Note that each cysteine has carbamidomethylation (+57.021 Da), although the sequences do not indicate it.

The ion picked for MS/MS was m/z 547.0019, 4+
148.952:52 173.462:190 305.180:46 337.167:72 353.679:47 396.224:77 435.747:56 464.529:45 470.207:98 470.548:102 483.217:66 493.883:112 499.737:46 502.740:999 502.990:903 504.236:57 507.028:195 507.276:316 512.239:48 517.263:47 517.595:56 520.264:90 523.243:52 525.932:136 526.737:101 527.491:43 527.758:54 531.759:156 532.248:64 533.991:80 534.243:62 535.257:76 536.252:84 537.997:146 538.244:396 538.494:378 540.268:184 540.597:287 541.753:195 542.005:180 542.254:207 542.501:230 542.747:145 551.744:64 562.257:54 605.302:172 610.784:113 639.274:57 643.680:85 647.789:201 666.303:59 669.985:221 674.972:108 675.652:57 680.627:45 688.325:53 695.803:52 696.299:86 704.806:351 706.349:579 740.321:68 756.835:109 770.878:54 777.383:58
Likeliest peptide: (carb)-ERKTDYESAGNNATYHGTK
Conf.: very low, 30%
Other possibilities: none of these [medium, 70%]
Observed mass: 2183.978 Da
Peak identities: 305.180 -> y3 | 337.167 -> b5^2+ | 353.679 -> y6^2+ | 470.207 -> b12^3+ | 483.217 -> b7^2+ | 493.883 -> b13^3+ | 523.243 -> y10-17^2+ | 526.737 -> b8^2+ | 531.759 -> y10^2+ | 542.501 -> p-18^4+ | 542.747 -> p-17^4+ | 562.257 -> b9^2+ | 605.302 -> y5 | 610.784 -> y12^2+ | 639.274 -> b11-17^2+ | 647.789 -> b11^2+ | 666.303 -> y13-18^2+ | 695.803 -> b12-18^2+ | 696.299 -> b12-17^2+ | 704.806 -> b12^2+ | 706.349 -> y6 | 740.321 -> b13^2+ | 756.835 -> y14^2+ | 777.383 -> y7

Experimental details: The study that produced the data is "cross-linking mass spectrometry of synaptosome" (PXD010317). The sample comes from Mus musculus. Proteins were subjected to digestion with trypsin. Peptides were fragmented with CID and the spectra were recorded on LTQ Orbitrap Elite.